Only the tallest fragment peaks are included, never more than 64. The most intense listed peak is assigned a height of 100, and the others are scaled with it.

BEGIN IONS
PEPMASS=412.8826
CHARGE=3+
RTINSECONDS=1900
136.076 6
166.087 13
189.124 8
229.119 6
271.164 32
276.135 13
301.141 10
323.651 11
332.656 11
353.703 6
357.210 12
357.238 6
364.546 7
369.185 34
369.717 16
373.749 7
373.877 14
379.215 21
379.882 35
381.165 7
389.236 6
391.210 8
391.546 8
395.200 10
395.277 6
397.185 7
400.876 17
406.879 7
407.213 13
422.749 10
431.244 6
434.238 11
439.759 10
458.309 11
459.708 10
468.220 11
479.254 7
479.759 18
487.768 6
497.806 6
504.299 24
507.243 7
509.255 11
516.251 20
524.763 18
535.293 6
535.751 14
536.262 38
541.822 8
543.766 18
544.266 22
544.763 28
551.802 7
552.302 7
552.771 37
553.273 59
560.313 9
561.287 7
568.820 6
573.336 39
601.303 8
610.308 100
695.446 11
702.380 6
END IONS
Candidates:
#1 QRYSEDRIGL - 99%
Elemental formula: C52H85N17O18 | Error: +0.1 ppm | Matched intensity: 28% | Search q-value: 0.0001 | Protein match: SUN domain-containing protein 2 (SUN2, Q9UH99) | Residues: 537-546 | Neutral mass: 1235.626 Da
Fragment assignments: immonium Y at 136.076 | y2 at 189.124 | b5-H2O 2+ at 323.651 | b5 2+ at 332.656 | b6-H2O 2+ at 381.165 | p-H2O 3+ at 406.879 | y4 at 458.309 | b7-NH3 2+ at 459.708 | b7 2+ at 468.220 | b8-NH3 2+ at 516.251 | b8 2+ at 524.763 | b9-H2O 2+ at 544.266 | b9-NH3 2+ at 544.763 | b9 2+ at 553.273 | y5 at 573.336 | y6 at 702.380

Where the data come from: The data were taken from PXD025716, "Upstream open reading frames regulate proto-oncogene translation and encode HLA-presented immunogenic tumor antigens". This one is from Homo sapiens. Conditions of this sample: material: CD34-enriched hematopoietic progenitor cells from mobilized blood; clinical group: benign (no hematological malignancy); extract: HLA class I peptides (W6/32 immunoaffinity); method: nano-LC-MS/MS, Orbitrap Fusion Lumos, CID, positive. Take into account that no protease digestion was applied to these peptides. The spectra were recorded with CID fragmentation.